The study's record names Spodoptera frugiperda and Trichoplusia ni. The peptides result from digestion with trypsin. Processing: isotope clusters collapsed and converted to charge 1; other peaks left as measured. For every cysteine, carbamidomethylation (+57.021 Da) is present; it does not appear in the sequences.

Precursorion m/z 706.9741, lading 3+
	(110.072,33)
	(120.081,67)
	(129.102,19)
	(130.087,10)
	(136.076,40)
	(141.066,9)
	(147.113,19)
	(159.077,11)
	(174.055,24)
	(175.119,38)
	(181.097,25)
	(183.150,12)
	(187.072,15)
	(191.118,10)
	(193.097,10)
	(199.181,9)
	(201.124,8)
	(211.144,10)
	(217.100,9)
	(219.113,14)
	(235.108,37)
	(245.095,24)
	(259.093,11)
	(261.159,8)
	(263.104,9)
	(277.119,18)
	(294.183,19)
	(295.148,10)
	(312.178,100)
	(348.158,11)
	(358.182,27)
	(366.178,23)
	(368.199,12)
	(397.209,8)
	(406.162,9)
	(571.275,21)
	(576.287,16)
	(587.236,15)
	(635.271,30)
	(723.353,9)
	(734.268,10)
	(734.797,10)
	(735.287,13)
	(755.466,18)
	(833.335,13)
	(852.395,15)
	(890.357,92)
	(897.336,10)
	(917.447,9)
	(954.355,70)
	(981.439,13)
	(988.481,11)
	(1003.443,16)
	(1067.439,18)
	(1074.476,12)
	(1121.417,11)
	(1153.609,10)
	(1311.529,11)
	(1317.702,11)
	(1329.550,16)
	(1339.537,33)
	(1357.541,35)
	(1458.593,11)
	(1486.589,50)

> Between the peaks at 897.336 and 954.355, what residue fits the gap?
Taking the difference yields 57.019, in agreement with glycine (G), residue mass 57.021.

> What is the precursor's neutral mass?
It comes to 2117.900 Da, via (m/z − 1.00728) × 3.

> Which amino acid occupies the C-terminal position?
R = arginine.

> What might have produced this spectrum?
M(ox)PLFAFEEAIGYM(ox)CDHR [secure]

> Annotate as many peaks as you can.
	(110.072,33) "imm(H)"
	(120.081,67) "imm(F)"
	(129.102,19) "?"
	(130.087,10) "?"
	(136.076,40) "imm(Y)"
	(141.066,9) "?"
	(147.113,19) "?"
	(159.077,11) "?"
	(174.055,24) "?"
	(175.119,38) "y(1)"
	(181.097,25) "b(2)-CH4SO"
	(183.150,12) "int. PL-CO"
	(187.072,15) "?"
	(191.118,10) "int. FA-CO"
	(193.097,10) "?"
	(199.181,9) "?"
	(201.124,8) "?"
	(211.144,10) "int. PL"
	(217.100,9) "a(2)"
	(219.113,14) "int. FA"
	(235.108,37) "?"
	(245.095,24) "b(2)"
	(259.093,11) "int. EE"
	(261.159,8) "int. LF"
	(263.104,9) "?"
	(277.119,18) "int. FE"
	(294.183,19) "b(3)-CH4SO"
	(295.148,10) "y(2)-NH3"
	(312.178,100) "y(2)"
	(348.158,11) "int. AFE"
	(358.182,27) "b(3)"
	(366.178,23) "int. FAF"
	(368.199,12) "?"
	(397.209,8) "?"
	(406.162,9) "int. FEE"
	(571.275,21) "?"
	(576.287,16) "b(5)"
	(587.236,15) "y(4)"
	(635.271,30) "?"
	(723.353,9) "b(6)"
	(734.268,10) "y(5)"
	(734.797,10) "?"
	(735.287,13) "?"
	(755.466,18) "?"
	(833.335,13) "y(6)-CH4SO"
	(852.395,15) "b(7)"
	(890.357,92) "y(7)-CH4SO"
	(897.336,10) "y(6)"
	(917.447,9) "b(8)-CH4SO"
	(954.355,70) "y(7)"
	(981.439,13) "b(8)"
	(988.481,11) "b(9)-CH4SO"
	(1003.443,16) "y(8)-CH4SO"
	(1067.439,18) "y(8)"
	(1074.476,12) "y(9)-CH4SO"
	(1121.417,11) "?"
	(1153.609,10) "?"
	(1311.529,11) "?"
	(1317.702,11) "?"
	(1329.550,16) "?"
	(1339.537,33) "?"
	(1357.541,35) "?"
	(1458.593,11) "?"
	(1486.589,50) "?"

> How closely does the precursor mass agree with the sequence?
The theoretical value, m/z 706.9742, yields a relative error of -0.2 ppm.

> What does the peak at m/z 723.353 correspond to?
Peak m/z 723.353 -> b(6): the first 6 residues (MPLFAF), charge 1+.

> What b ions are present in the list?
b2, b3, b5, b6, b7 and b8.

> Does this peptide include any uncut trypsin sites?
Zero missed sites.